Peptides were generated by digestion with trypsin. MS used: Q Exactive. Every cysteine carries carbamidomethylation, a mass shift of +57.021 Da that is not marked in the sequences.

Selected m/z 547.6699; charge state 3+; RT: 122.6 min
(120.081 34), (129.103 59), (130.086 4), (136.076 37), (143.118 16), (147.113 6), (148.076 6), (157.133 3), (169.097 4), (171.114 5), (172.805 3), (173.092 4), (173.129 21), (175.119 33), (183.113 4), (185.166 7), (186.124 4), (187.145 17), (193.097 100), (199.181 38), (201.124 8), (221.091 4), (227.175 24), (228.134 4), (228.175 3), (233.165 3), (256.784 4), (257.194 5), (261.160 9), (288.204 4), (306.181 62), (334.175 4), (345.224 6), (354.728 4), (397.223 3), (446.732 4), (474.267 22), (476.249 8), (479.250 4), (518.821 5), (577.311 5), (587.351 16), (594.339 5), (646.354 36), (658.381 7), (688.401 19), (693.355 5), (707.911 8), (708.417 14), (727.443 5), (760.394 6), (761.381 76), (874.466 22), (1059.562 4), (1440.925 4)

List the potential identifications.
ILVKKEELTLEGIR (almost certain)

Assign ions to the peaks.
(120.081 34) [?], (129.103 59) [?], (130.086 4) [?], (136.076 37) [?], (143.118 16) [?], (147.113 6) [?], (148.076 6) [?], (157.133 3) [?], (169.097 4) [?], (171.114 5) [?], (172.805 3) [?], (173.092 4) [?], (173.129 21) [?], (175.119 33) [y(1)], (183.113 4) [?], (185.166 7) [?], (186.124 4) [?], (187.145 17) [?], (193.097 100) [?], (199.181 38) [a(2)], (201.124 8) [?], (221.091 4) [?], (227.175 24) [b(2)], (228.134 4) [?], (228.175 3) [?], (233.165 3) [?], (256.784 4) [?], (257.194 5) [?], (261.160 9) [?], (288.204 4) [y(2)], (306.181 62) [?], (334.175 4) [?], (345.224 6) [y(3)], (354.728 4) [?], (397.223 3) [?], (446.732 4) [?], (474.267 22) [y(4)], (476.249 8) [?], (479.250 4) [?], (518.821 5) [b(9)-H2O++], (577.311 5) [?], (587.351 16) [y(5)], (594.339 5) [y(10)++], (646.354 36) [?], (658.381 7) [y(11)++], (688.401 19) [y(6)], (693.355 5) [?], (707.911 8) [y(12)++], (708.417 14) [y(12)++ isotope], (727.443 5) [?], (760.394 6) [?], (761.381 76) [?], (874.466 22) [?], (1059.562 4) [y(9)], (1440.925 4) [?]

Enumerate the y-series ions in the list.
y1, y2, y3, y4, y5, y6, y9, y10, y11 and y12.

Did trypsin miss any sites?
Uncut after K4 and K5; total 2.